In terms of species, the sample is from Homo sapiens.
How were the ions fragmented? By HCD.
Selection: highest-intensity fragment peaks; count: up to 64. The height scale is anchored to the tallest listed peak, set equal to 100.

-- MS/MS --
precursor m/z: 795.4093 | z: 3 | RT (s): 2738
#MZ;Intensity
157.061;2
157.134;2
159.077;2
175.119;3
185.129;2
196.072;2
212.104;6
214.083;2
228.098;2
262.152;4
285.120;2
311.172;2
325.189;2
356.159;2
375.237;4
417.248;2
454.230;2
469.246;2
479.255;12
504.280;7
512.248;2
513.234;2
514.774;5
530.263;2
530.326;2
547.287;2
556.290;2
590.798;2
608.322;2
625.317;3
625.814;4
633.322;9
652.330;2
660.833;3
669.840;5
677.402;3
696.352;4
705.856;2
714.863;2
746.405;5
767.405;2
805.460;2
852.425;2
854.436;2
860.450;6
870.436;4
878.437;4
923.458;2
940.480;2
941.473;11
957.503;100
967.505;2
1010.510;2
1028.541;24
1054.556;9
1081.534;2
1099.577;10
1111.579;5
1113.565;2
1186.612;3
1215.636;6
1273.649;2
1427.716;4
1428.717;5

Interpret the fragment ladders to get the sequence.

The 3+ precursor at m/z 795.4093 corresponds to a neutral mass of 2383.206 Da.

y series | from C-terminus | start H2O + H+ (19.018):
y1 175.119: +156.101 = R
y2 262.152: +87.033 = S
y3 375.237: +113.085 = L/I
y4 504.280: +129.043 = E
y5 633.322: +129.042 = E
y6 746.405: +113.083 = L/I
y7 860.450: +114.045 = N
y8 957.503: +97.053 = P
y9 1028.541: +71.038 = A
y10 1099.577: +71.036 = A
y11 1186.612: +87.035 = S
y12 1273.649: +87.037 = S
Gap between the last y ion and the whole peptide (MH+): 1110.56 = an unread stretch

b ladder, read from the N-terminal end, beginning with a proton (1.007):
b? 870.436: +869.429 = an unread stretch
b? 941.473: +71.037 = A
b? 1054.556: +113.083 = L/I
b? 1111.579: +57.023 = G
b? 1427.716: +316.137 = a gap that may be C(+57.02) + R (this step gives no order)

These singly charged ions give only part of the sequence: (869.429 Da)ALGSSAAPNLEELSR. L stands for leucine or isoleucine, which have the same mass.

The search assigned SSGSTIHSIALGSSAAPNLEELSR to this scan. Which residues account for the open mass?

- SSGSTIHSI: calculated 869.424, observed 869.429
The peptide's calculated mass is 2383.198 Da.

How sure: high
Identified fragments: {"157.061": "b2-H2O", "157.134": "int(IA-CO)", "159.077": "int(SA)", "175.119": "y1", "185.129": "int(IA)", "212.104": "int(PN)", "214.083": "b3-H2O", "262.152": "y2", "325.189": "int(PNL)", "375.237": "y3", "454.230": "int(PNLE)", "479.255": "y8++", "504.280": "y4", "514.774": "y9++", "547.287": "b12-H2O++", "556.290": "b12++", "590.798": "b13-H2O++", "633.322": "y5", "669.840": "b15-H2O++", "746.405": "y6", "852.425": "b9-H2O", "860.450": "y7", "870.436": "b9", "923.458": "b10-H2O", "940.480": "y8-NH3", "941.473": "b10", "957.503": "y8", "1028.541": "y9", "1054.556": "b11", "1099.577": "y10", "1111.579": "b12", "1186.612": "y11", "1273.649": "y12", "1427.716": "b16", "1428.717": "b16 isotope"}